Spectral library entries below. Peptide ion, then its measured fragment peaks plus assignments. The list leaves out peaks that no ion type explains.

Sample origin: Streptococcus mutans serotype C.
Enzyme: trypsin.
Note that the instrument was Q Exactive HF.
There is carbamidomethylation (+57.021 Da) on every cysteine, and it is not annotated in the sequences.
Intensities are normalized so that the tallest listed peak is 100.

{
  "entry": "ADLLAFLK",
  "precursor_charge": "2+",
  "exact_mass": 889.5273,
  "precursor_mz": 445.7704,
  "x": [84.081,86.097,120.081,129.102,130.086,147.113,159.076,185.129,187.071,191.118,199.180,219.113,227.176,242.186,260.196,298.213,300.155,332.196,342.202,407.264,413.237,478.302,591.386,704.469,819.495],
  "RelativeIntensity": [8,100,8,12,8,17,16,3,15,3,7,8,5,3,16,6,6,12,3,11,3,25,17,11,5],
  "annotation": ["immonium K-NH3","immonium L/I","immonium F","y1-H2O","y1-NH3","y1","a2","internal LA","b2","internal AF-CO","internal LL-CO","internal AF","internal LL","y2-H2O","y2","internal LLA","b3","internal LAF","internal DLL","y3","b4","y4","y5","y6","y7"]
}
Confidence: 99%